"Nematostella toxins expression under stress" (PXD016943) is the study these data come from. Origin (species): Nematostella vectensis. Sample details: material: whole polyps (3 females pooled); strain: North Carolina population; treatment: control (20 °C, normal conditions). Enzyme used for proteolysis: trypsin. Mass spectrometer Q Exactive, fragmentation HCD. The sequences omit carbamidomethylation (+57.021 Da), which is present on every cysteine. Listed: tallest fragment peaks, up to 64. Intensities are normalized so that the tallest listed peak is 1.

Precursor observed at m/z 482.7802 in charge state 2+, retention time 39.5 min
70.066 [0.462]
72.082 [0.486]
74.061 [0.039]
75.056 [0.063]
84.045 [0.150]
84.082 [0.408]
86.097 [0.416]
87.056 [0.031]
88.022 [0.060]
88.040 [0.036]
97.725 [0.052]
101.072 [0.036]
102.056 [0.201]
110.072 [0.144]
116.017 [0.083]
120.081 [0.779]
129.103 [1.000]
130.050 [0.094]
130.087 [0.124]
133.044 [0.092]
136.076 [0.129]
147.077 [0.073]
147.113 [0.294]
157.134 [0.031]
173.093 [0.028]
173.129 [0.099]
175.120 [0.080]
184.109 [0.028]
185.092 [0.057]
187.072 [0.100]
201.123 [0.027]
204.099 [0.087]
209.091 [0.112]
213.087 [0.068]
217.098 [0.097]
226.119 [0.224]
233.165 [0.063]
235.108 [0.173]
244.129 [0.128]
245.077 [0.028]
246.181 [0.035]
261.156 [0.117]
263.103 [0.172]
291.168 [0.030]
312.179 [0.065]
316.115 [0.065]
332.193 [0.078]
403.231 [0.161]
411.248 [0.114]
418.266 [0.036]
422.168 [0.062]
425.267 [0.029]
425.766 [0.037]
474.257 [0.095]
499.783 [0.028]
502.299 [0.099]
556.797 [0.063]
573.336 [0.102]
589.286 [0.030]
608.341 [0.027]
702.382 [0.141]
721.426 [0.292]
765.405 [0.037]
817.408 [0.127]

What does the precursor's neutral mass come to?
963.546 Da, which is the difference m/z − 1.00728 multiplied by 2.

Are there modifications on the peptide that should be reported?
No, nothing to report.

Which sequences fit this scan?
DKGFVTAVK, 95%

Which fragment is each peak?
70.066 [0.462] unassigned
72.082 [0.486] immonium V
74.061 [0.039] immonium T
75.056 [0.063] unassigned
84.045 [0.150] unassigned
84.082 [0.408] immonium K-NH3
86.097 [0.416] unassigned
87.056 [0.031] unassigned
88.022 [0.060] unassigned
88.040 [0.036] a1
97.725 [0.052] unassigned
101.072 [0.036] unassigned
102.056 [0.201] unassigned
110.072 [0.144] unassigned
116.017 [0.083] unassigned
120.081 [0.779] immonium F
129.103 [1.000] y1-H2O
130.050 [0.094] unassigned
130.087 [0.124] y1-NH3
133.044 [0.092] unassigned
136.076 [0.129] unassigned
147.077 [0.073] unassigned
147.113 [0.294] y1
157.134 [0.031] unassigned
173.093 [0.028] unassigned
173.129 [0.099] unassigned
175.120 [0.080] unassigned
184.109 [0.028] unassigned
185.092 [0.057] unassigned
187.072 [0.100] unassigned
201.123 [0.027] y4-NH3²⁺
204.099 [0.087] unassigned
209.091 [0.112] unassigned
213.087 [0.068] unassigned
217.098 [0.097] unassigned
226.119 [0.224] b2-H2O
233.165 [0.063] unassigned
235.108 [0.173] unassigned
244.129 [0.128] b2
245.077 [0.028] unassigned
246.181 [0.035] y2
261.156 [0.117] unassigned
263.103 [0.172] unassigned
291.168 [0.030] unassigned
312.179 [0.065] unassigned
316.115 [0.065] unassigned
332.193 [0.078] unassigned
403.231 [0.161] unassigned
411.248 [0.114] unassigned
418.266 [0.036] y4
422.168 [0.062] unassigned
425.267 [0.029] y8²⁺
425.766 [0.037] unassigned
474.257 [0.095] unassigned
499.783 [0.028] unassigned
502.299 [0.099] unassigned
556.797 [0.063] unassigned
573.336 [0.102] unassigned
589.286 [0.030] unassigned
608.341 [0.027] unassigned
702.382 [0.141] unassigned
721.426 [0.292] y7
765.405 [0.037] unassigned
817.408 [0.127] unassigned

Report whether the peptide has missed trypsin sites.
The number of missed sites is 1: after K2.

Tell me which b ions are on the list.
b2.

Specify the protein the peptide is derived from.
Cathepsin L (NEMVEDRAFT_v1g180651, A7RPY5), residues 117 to 125.

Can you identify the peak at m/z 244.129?
The peak at m/z 244.129 is b2: the first 2 residues (DK), charge 1+.